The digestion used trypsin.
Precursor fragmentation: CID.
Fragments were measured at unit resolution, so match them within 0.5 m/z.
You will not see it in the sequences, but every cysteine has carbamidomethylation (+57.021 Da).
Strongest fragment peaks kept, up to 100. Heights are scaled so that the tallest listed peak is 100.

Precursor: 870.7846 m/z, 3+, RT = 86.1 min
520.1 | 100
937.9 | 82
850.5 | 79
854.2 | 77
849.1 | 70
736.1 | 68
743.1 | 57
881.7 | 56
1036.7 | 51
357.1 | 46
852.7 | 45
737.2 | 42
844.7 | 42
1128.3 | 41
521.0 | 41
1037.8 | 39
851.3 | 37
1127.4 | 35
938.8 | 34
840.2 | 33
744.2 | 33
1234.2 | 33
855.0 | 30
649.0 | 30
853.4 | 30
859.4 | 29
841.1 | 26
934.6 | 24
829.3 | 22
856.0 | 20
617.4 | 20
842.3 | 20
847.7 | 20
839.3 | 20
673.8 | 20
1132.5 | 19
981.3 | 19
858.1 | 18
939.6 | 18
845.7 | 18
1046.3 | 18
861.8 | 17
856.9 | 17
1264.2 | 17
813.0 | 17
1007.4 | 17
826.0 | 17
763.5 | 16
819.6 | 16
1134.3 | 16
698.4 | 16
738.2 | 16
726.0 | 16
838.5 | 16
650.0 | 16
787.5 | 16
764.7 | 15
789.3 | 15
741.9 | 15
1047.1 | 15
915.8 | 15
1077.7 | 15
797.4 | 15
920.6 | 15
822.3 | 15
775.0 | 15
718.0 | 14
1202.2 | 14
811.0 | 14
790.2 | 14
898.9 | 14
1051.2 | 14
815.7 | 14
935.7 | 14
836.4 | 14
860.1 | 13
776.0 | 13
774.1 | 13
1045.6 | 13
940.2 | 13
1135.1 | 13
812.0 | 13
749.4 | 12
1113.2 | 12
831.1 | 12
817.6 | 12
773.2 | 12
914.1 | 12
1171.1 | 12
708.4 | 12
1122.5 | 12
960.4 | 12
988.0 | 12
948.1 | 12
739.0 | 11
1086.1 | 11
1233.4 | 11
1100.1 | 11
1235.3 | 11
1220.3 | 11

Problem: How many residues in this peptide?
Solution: 23 residues.

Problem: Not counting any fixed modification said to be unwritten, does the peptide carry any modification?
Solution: Negative.

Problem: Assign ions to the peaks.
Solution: y3 = 357.1, y4 = 520.1, y6 = 736.1, y7 = 849.1, y16++ = 934.6, b7 = 743.1, b8 = 840.2, b10 = 1134.3, b11 = 1233.4, b11++ = 617.4, b12++ = 673.8, b14++ = 774.1, b16++ = 881.7, b17++ = 937.9, b18++ = 981.3, b20++ = 1127.4, y9-NH3 or b19++ = 1046.3, y4 M+1 = 521.0, y6 M+1 = 737.2, b7 M+1 = 744.2

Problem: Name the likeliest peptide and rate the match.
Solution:
1. LIDQSGEPFFVLNSDVISEYPLK: 99%

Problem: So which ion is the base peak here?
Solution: The ion observed at m/z 520.1 is y4. It represents the last 4 residues (YPLK), charge 1+.

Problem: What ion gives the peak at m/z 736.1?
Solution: For m/z 736.1, the assignment is y6: the last 6 residues (SEYPLK), charge 1+.

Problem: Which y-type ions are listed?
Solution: y3, y4, y6, y7 and y16.

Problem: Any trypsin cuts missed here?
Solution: Count: 0.